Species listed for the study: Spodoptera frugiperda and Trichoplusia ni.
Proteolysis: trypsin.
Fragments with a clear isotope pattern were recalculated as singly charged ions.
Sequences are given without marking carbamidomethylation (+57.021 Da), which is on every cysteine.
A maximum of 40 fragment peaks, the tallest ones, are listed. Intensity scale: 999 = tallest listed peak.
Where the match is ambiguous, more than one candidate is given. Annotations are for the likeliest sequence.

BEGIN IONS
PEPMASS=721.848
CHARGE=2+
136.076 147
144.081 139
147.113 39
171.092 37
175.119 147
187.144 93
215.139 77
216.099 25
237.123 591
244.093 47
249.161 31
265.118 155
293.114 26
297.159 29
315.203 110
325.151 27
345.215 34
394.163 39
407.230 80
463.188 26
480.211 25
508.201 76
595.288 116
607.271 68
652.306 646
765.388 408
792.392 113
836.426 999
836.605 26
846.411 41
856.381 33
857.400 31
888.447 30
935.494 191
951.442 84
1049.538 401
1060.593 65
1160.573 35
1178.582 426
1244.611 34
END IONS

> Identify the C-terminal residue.
Arginine [R].

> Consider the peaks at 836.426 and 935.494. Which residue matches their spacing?
It works out to 99.068, which fits valine (V) (residue mass 99.068).

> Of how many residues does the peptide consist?
13 residues in total.

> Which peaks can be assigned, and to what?
* 175.119 = y1 +R
* 595.288 = y5
* 652.306 = y6 +G
* 765.388 = y7 +L
* 836.426 = y8 +A
* 935.494 = y9 +V
* 1049.538 = y10 +N
* 1178.582 = y11 +E
* 265.118 = b2 +TY
* 394.163 = b3 +E
* 508.201 = b4 +N
* 607.271 = b5 +V
* 1160.573 = y11-H2O
* 237.123 = a2
* 480.211 = a4
* 216.099 = internal GGT
* 244.093 = internal EN
* 293.114 = internal YE
* 136.076 = immonium Y

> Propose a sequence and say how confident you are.
TYENVALGGTFDR 99%

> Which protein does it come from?
Bifunctional coenzyme A synthase (LOC113499988, A0A7E5W6Z1, Trichoplusia ni), residues 162 to 174.

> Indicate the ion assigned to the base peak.
Assignment for m/z 836.426: y8, i.e. the last 8 residues (ALGGTFDR), charge 1+.